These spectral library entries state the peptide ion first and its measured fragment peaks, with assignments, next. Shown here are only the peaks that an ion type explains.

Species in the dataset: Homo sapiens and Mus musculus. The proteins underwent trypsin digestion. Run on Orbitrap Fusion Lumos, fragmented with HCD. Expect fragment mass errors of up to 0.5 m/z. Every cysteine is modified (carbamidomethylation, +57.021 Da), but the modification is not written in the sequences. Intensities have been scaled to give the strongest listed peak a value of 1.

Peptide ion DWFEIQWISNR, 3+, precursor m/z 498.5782
- m/z = 120.3, intensity = 0.12, ann = imm F
- m/z = 159.1, intensity = 0.47, ann = imm W
- m/z = 175.2, intensity = 0.06, ann = y1
- m/z = 245.4, intensity = 0.10, ann = y4(2+)
- m/z = 274.1, intensity = 0.32, ann = a2
- m/z = 284.2, intensity = 0.11, ann = b2-H2O
- m/z = 289.3, intensity = 0.06, ann = y2
- m/z = 302.3, intensity = 0.43, ann = b2
- m/z = 359.2, intensity = 0.10, ann = y3-NH3
- m/z = 376.3, intensity = 1.00, ann = y3
- m/z = 377.4, intensity = 0.06, ann = y3 M+1
- m/z = 449.1, intensity = 0.21, ann = b3
- m/z = 489.5, intensity = 0.84, ann = y4
- m/z = 490.4, intensity = 0.10, ann = y4 M+1
- m/z = 578.3, intensity = 0.49, ann = b4
- m/z = 675.3, intensity = 0.81, ann = y5
- m/z = 803.4, intensity = 0.10, ann = y6
How sure: 99%

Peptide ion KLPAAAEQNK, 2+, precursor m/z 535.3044
- m/z = 129.2, intensity = 1.00, ann = y1-H2O
- m/z = 147.1, intensity = 0.38, ann = y1
- m/z = 242.3, intensity = 0.26, ann = b2
- m/z = 389.5, intensity = 0.11, ann = y3
- m/z = 414.9, intensity = 0.56, ann = y8(2+)
- m/z = 481.5, intensity = 0.17, ann = b5
- m/z = 526.5, intensity = 0.68, ann = prec-H2O(2+)
- m/z = 527.2, intensity = 0.31, ann = prec-NH3(2+)
- m/z = 589.3, intensity = 0.06, ann = y5
- m/z = 731.4, intensity = 0.11, ann = y7
- m/z = 792.5, intensity = 0.11, ann = b8-NH3
- m/z = 828.4, intensity = 0.36, ann = y8
- m/z = 829.5, intensity = 0.06, ann = y8 M+1
How sure: 99%

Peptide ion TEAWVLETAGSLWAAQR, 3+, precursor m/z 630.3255
- m/z = 159.1, intensity = 0.39, ann = imm W
- m/z = 175.2, intensity = 0.18, ann = y1
- m/z = 231.2, intensity = 0.22, ann = b2
- m/z = 302.2, intensity = 0.21, ann = b3
- m/z = 303.4, intensity = 0.27, ann = y2
- m/z = 357.4, intensity = 0.16, ann = y3-NH3
- m/z = 374.4, intensity = 0.34, ann = y3
- m/z = 445.5, intensity = 0.70, ann = y4
- m/z = 488.5, intensity = 0.27, ann = b4
- m/z = 587.6, intensity = 0.31, ann = b5
- m/z = 621.2, intensity = 1.00, ann = b12-H2O(2+)
- m/z = 744.5, intensity = 0.17, ann = y6
How sure: 99%

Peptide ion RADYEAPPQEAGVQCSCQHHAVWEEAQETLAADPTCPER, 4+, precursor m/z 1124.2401
- m/z = 175.2, intensity = 0.04, ann = y1
- m/z = 228.3, intensity = 0.03, ann = b2
- m/z = 343.4, intensity = 0.17, ann = b3
- m/z = 380.4, intensity = 0.12, ann = y6(2+)
- m/z = 401.4, intensity = 0.19, ann = y3
- m/z = 561.4, intensity = 0.10, ann = y4
- m/z = 635.6, intensity = 0.16, ann = b5
- m/z = 706.4, intensity = 0.45, ann = b6
- m/z = 707.3, intensity = 0.19, ann = b6 M+1
- m/z = 759.5, intensity = 1.00, ann = y6
- m/z = 760.5, intensity = 0.40, ann = y6 M+1
- m/z = 1016.7, intensity = 0.13, ann = y9
- m/z = 1146.7, intensity = 0.09, ann = y20-H2O(2+)
- m/z = 1155.5, intensity = 0.11, ann = y20(2+)
- m/z = 1157.8, intensity = 0.04, ann = b10
- m/z = 1230.8, intensity = 0.12, ann = y11
- m/z = 1231.7, intensity = 0.06, ann = y11 M+1
- m/z = 1359.8, intensity = 0.04, ann = y12
How sure: 99%